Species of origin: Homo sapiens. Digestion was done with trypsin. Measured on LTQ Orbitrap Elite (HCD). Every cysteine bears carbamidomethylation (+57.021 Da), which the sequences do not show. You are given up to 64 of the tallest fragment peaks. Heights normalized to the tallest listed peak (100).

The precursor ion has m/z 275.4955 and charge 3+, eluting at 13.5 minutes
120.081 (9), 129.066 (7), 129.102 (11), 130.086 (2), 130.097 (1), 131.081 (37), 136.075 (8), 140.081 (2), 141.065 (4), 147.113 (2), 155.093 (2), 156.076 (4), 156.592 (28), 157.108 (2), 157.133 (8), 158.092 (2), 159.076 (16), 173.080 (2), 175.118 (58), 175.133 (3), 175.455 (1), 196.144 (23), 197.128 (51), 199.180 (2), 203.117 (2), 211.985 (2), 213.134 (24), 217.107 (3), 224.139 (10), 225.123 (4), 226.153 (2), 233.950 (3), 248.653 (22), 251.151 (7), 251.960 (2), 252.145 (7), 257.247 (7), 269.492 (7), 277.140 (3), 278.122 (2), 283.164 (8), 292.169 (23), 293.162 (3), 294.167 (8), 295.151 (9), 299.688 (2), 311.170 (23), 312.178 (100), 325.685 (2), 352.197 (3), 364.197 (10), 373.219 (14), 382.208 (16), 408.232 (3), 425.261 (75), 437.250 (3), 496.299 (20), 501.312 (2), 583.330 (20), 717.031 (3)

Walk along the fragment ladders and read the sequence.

The precursor at m/z 275.4955, charge 3+, has a neutral mass of 823.465 Da.

y series, reading in from the C-terminus, initial value water plus a proton (19.018):
y1 175.118: +156.100 = R
y2 312.178: +137.060 = H
y3 425.261: +113.083 = L/I
y4 496.299: +71.038 = A
y5 583.330: +87.031 = S
Taking the last y ion from MH+ leaves 241.14 = a gap, perhaps L/I + Q

Sequence with mass gaps: [241.14]SALHR. Each L may be isoleucine.

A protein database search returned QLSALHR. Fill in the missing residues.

241.14: QL, 241.143 by calculation
Whole peptide: calculated 823.466 Da, measured 823.465.

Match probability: 99%
Identified fragments: {"131.081": "int. SA-CO", "141.065": "int. SA-H2O", "156.592": "y2^2+", "157.108": "y1-H2O", "158.092": "y1-NH3", "159.076": "int. SA", "175.118": "y1", "213.134": "y3^2+", "224.139": "b2-H2O", "225.123": "b2-NH3", "248.653": "y4^2+", "251.151": "int. LH", "269.492": "precursor-H2O^3+", "283.164": "y5-H2O^2+", "292.169": "y5^2+", "294.167": "y2-H2O", "295.151": "y2-NH3", "311.170": "b3-H2O", "312.178": "y2", "325.685": "b6^2+", "382.208": "b4-H2O", "408.232": "y3-NH3", "425.261": "y3", "496.299": "y4", "583.330": "y5"}